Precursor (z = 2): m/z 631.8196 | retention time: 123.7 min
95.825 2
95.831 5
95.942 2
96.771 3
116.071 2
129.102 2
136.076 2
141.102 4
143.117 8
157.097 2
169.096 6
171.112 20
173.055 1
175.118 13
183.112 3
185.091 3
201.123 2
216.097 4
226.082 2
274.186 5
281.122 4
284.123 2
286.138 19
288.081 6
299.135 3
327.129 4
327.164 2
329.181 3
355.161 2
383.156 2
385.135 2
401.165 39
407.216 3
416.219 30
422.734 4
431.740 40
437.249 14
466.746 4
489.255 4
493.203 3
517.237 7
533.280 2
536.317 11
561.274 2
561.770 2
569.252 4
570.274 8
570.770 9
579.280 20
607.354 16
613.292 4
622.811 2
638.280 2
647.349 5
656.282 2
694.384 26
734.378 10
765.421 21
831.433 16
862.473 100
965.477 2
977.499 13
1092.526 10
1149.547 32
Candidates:
#1 IGDDPASAVYVR	99%
Mods: none
Chemical formula: C55H87N15O19
Calculated monoisotopic mass: 1261.6303 Da
Cleavages seen: 11 of 11
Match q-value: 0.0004
Stretches of unproven order: none
Peak annotations:
136.076,Y immonium
141.102,int(PA-CO)
143.117,a2
169.096,int(PA)
171.112,b2
173.055,int(GD)
175.118,y1
274.186,y2
284.123,int(DPA)
286.138,b3
288.081,int(GDD)
327.164,int(PASA)
329.181,int(ASAV)
383.156,b4-H2O
385.135,int(GDDP)
401.165,b4
422.734,y8-H2O++
431.740,y8++
437.249,y3
489.255,y9++
536.317,y4
569.252,b6
607.354,y5
622.811,precursor-H2O++
638.280,b7-H2O
656.282,b7
694.384,y6
765.421,y7
862.473,y8
977.499,y9
1092.526,y10
1149.547,y11

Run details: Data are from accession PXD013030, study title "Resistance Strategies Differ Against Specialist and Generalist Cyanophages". The study examines how naturally resistant marine Synechococcus cyanobacteria resist infection by specialist and generalist cyanophages, and whether resistance acts outside the cell (blocking entry) or inside it (arrest during infection). Proteomics was run on cyanobacterial cultures infected with cyanophages, plus an uninfected culture. Sample conditions: organism: Synechococcus; treatment: cyanophage infection. Peptides were generated by digestion with trypsin. Measured on Q Exactive (HCD).